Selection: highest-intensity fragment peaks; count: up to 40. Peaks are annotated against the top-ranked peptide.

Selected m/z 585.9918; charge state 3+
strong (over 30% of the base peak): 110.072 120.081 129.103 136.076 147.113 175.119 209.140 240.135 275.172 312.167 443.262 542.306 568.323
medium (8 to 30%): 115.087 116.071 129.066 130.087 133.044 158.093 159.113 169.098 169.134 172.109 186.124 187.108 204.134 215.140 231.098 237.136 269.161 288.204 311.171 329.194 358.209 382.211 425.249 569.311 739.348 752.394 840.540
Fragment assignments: 147.113 (y1 +K), 275.172 (y2 +Q), 443.262 (y4 +PA), 840.540 (y7 +LKR), 187.108 (b2 +VS), 129.103 (y1-H2O), 130.087 (y1-NH3), 425.249 (y4-H2O), 169.098 (b2-H2O), 159.113 (a2)
Shortlist:
1. VSTEELDAALKRPAQK	highly likely
PTMs: none | Chemical formula: C75H130N22O26 | Share of listed intensity explained: 27% | Bond coverage: 5 of 15 | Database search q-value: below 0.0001 | Source protein: Histidine biosynthesis trifunctional protein (his-3, P07685) | Protein positions: 440-455 | Organism: Neurospora crassa | Order not fixed by the main ion series: V1-S2, T3-A9, L10-R12, P13-A14

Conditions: The sample analysed here came from Neurospora crassa. Sample details: strain: FGSC 2489; genotype: wild type; medium: Vogel's salts, pre-grown on 2% sucrose; treatment: D-galacturonic acid + L-rhamnose; dose: 1 mM each; time: 2 minute. Digest: trypsin. The experiment used Q Exactive as its mass spectrometer.